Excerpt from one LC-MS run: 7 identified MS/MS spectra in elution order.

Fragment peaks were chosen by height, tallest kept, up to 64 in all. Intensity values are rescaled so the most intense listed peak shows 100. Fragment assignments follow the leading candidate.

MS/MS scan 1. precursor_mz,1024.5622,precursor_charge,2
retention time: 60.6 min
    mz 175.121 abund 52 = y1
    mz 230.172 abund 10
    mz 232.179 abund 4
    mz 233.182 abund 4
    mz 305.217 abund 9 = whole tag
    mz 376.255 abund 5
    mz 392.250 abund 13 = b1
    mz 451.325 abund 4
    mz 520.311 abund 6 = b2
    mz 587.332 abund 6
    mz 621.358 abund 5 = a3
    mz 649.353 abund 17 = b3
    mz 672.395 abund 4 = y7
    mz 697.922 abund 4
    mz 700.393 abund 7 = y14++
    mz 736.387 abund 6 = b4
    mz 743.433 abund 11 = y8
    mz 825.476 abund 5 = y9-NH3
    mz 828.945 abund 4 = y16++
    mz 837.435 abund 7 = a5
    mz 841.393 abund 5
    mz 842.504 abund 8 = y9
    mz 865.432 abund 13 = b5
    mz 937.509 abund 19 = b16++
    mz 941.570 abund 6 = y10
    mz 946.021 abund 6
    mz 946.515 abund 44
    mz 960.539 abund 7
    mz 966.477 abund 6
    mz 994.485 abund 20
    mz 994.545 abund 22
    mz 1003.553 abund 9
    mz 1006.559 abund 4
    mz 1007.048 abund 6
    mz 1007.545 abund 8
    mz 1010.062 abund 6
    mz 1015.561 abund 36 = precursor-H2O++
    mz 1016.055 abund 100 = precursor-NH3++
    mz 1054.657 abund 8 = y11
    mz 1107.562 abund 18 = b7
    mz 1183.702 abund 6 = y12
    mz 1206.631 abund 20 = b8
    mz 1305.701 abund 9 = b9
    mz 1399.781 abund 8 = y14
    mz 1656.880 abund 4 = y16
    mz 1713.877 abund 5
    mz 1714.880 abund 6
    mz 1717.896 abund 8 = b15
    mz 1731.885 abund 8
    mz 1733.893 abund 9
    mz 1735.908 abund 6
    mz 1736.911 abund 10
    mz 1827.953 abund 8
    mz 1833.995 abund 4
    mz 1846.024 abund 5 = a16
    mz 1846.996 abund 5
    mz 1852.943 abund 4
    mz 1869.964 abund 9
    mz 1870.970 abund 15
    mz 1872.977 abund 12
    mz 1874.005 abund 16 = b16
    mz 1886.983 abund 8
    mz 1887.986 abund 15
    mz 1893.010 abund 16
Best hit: (tmtpro)-SQESEELVVAGGGGLRR
Conf.: confident, 99%

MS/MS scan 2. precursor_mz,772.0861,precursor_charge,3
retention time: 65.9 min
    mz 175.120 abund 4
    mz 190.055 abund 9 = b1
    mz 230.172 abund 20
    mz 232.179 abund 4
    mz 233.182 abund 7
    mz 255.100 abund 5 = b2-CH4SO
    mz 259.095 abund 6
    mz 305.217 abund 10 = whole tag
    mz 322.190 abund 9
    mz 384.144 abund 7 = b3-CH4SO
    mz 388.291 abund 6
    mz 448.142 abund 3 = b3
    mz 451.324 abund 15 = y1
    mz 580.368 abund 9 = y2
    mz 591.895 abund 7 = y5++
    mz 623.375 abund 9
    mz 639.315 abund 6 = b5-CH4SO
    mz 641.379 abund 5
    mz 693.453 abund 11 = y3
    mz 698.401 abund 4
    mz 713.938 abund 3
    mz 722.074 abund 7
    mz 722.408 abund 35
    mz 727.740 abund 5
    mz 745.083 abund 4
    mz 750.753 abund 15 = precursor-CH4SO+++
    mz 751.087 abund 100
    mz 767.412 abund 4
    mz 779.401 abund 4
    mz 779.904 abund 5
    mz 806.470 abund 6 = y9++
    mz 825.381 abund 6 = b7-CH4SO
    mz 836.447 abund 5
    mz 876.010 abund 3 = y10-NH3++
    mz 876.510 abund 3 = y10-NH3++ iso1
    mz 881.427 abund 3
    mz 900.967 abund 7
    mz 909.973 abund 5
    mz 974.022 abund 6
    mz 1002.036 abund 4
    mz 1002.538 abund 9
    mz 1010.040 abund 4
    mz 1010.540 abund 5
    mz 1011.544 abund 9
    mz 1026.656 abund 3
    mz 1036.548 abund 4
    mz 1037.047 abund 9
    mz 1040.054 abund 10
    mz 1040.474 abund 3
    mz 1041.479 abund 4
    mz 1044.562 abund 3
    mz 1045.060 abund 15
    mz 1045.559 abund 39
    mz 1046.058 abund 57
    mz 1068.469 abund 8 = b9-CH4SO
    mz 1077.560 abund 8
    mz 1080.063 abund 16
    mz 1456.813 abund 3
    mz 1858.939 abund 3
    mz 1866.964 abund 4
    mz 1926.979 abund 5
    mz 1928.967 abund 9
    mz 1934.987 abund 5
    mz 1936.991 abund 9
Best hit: (ac)-M(ox)EEVRGENEGK(tmtpro)LEK(tmtpro)
Conf.: fairly confident, 90%

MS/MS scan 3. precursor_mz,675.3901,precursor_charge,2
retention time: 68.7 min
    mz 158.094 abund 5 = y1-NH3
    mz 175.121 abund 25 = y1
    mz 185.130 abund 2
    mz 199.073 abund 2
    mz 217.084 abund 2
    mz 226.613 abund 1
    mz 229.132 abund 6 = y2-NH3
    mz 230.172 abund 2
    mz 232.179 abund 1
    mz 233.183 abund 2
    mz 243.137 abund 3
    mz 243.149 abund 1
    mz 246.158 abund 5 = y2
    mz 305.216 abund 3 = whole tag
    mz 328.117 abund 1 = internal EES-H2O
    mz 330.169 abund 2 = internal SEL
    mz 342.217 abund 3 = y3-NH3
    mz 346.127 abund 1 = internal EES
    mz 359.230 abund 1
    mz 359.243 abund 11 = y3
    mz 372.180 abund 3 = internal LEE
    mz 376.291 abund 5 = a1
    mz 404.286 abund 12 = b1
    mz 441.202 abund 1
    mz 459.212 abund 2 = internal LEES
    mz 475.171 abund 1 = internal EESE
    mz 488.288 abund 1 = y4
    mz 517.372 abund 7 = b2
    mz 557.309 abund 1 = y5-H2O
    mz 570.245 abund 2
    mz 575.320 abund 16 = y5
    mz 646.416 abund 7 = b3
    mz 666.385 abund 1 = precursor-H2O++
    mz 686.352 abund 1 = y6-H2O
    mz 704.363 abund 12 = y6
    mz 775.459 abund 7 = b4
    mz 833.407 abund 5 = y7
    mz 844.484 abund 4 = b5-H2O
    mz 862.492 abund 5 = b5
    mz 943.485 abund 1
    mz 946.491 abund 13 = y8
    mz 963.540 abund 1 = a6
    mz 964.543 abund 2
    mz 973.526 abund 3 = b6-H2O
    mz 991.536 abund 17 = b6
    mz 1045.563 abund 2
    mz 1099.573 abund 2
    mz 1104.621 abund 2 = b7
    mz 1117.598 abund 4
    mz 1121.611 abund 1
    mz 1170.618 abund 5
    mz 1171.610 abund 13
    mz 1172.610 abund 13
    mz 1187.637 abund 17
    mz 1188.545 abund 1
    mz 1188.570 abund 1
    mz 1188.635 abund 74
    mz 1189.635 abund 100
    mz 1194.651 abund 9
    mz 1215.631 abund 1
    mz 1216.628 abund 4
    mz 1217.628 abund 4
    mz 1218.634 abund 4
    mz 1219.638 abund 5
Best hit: (tmtpro)-VLEESELAR
Conf.: confident, 99%

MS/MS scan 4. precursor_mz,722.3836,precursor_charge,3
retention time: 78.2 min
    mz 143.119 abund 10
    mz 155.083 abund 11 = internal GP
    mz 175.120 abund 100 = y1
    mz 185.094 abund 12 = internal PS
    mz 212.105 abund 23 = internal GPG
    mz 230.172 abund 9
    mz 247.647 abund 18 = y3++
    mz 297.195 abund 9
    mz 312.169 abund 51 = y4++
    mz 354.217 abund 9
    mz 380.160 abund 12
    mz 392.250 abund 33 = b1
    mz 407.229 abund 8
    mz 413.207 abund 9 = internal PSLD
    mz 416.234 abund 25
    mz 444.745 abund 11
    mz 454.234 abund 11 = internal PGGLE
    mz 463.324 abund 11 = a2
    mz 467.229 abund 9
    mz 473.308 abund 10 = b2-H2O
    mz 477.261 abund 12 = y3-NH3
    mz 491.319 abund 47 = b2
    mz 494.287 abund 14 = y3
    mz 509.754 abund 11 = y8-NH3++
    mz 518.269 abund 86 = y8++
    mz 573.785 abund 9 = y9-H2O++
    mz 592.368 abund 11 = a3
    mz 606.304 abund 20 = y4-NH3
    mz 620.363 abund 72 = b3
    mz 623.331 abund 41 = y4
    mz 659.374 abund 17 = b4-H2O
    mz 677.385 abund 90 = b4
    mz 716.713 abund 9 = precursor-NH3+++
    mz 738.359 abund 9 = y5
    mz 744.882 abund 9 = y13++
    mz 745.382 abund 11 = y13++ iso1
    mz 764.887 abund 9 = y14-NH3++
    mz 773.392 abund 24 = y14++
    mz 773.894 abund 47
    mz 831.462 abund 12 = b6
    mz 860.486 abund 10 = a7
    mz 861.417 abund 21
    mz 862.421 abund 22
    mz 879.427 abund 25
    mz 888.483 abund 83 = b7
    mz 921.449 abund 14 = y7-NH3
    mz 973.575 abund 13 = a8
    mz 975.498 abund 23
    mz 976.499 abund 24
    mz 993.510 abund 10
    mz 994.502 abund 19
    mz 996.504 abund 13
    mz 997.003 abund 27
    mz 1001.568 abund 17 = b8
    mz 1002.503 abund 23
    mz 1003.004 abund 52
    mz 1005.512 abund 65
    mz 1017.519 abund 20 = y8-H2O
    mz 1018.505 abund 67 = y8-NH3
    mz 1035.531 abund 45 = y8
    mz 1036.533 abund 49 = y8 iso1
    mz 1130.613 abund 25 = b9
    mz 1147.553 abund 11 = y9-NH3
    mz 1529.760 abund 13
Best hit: (tmtpro)-SVEGPGGLEPSLDEYRR
Conf.: confident, 99%

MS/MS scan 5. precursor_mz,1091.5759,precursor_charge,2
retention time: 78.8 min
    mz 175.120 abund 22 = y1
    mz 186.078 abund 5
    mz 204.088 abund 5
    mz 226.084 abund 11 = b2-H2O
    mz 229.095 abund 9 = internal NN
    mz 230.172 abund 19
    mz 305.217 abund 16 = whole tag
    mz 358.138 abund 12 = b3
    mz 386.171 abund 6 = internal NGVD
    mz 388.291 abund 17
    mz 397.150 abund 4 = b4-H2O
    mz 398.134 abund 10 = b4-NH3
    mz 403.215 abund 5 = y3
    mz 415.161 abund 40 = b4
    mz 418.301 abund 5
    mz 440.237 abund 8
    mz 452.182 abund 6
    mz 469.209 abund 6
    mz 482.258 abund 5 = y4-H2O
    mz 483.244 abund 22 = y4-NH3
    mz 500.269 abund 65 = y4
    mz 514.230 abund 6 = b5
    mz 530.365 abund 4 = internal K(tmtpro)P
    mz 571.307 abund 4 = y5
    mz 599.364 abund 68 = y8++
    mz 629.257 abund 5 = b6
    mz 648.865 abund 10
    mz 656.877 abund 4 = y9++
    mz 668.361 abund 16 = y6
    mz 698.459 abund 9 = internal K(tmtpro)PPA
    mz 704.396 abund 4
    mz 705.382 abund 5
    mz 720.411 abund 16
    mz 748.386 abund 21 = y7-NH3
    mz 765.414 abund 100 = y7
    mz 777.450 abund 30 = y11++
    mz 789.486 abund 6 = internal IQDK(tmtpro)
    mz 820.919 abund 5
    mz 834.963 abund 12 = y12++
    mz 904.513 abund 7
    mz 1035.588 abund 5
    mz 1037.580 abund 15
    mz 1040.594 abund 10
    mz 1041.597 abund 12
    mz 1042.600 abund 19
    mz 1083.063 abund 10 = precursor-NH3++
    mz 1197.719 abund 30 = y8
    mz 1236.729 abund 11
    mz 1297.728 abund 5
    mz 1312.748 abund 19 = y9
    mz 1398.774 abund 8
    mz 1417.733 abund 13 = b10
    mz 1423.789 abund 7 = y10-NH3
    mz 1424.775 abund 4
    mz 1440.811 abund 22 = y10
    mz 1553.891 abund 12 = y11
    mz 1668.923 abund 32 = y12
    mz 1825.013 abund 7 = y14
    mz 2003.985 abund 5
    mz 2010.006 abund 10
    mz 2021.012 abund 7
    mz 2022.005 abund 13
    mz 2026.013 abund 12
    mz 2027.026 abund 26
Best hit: (ac)-SNNGVDIQDK(tmtpro)PPAPPMR
Conf.: confident, 99%

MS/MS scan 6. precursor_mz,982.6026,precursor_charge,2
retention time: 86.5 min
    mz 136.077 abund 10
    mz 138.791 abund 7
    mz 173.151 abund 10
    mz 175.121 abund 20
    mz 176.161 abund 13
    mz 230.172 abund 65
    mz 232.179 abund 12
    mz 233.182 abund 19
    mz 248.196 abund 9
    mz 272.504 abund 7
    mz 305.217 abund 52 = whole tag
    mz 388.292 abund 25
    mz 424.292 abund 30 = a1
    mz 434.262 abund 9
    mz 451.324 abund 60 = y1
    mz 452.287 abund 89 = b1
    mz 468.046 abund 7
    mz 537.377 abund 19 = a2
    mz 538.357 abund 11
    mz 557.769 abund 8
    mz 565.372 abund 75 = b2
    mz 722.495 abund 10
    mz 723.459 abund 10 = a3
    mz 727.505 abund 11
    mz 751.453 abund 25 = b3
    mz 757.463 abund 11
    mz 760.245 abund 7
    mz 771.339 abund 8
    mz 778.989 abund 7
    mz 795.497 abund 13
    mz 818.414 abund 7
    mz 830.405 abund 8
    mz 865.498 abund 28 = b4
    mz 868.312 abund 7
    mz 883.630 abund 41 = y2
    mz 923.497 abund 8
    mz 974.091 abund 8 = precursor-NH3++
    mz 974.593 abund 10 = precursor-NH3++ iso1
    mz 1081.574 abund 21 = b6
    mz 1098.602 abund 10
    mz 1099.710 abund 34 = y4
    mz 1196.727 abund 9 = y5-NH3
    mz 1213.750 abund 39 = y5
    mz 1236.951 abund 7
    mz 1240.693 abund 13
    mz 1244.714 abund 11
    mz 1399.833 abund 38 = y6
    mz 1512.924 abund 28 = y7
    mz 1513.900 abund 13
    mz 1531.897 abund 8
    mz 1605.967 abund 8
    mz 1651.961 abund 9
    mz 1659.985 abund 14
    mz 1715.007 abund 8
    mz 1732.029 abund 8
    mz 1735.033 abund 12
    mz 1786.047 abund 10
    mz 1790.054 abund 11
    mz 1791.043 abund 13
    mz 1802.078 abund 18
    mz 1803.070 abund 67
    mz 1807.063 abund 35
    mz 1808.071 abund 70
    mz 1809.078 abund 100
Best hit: (tmtpro)-FIWNSEK(tmtpro)K(tmtpro)
Conf.: confident, 99%

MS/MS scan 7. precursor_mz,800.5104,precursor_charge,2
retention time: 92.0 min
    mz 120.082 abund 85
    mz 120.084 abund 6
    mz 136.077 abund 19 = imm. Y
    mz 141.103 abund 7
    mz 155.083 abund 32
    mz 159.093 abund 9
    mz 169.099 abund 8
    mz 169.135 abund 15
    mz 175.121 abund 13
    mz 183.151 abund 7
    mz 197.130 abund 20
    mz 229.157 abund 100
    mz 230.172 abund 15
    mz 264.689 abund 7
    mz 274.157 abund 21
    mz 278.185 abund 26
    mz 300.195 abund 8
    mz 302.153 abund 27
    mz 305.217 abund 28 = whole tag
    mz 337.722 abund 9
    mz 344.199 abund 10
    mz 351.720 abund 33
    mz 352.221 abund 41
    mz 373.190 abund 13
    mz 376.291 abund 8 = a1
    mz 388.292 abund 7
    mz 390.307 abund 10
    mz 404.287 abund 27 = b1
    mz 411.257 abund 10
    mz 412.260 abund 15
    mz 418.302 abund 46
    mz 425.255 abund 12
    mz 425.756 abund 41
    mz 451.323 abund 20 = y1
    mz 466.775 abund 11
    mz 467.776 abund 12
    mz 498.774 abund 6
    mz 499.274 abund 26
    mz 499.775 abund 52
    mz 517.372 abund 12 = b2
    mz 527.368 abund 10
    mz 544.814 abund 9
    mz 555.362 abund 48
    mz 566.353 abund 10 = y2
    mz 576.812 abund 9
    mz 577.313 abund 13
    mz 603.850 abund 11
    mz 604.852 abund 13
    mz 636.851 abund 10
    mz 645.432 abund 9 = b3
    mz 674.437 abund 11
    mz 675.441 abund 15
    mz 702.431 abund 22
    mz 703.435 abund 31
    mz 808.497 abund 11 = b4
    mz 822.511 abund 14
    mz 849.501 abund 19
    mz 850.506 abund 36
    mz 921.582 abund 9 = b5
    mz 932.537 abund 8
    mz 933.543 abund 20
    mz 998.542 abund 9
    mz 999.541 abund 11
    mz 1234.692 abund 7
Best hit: (tmtpro)-VIQYLLDK(tmtpro)
Conf.: fairly confident, 90%

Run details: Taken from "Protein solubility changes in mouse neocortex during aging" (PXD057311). This sample is of Mus musculus origin. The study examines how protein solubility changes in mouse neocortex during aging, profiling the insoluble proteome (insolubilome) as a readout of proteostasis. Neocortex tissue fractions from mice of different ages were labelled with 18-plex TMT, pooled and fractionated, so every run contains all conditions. Recorded for this sample: run type: fraction series; material: neocortex; fraction: basic pH fraction 42. Cleavage enzyme: trypsin. Fragmentation: HCD; instrument: Orbitrap Exploris 480.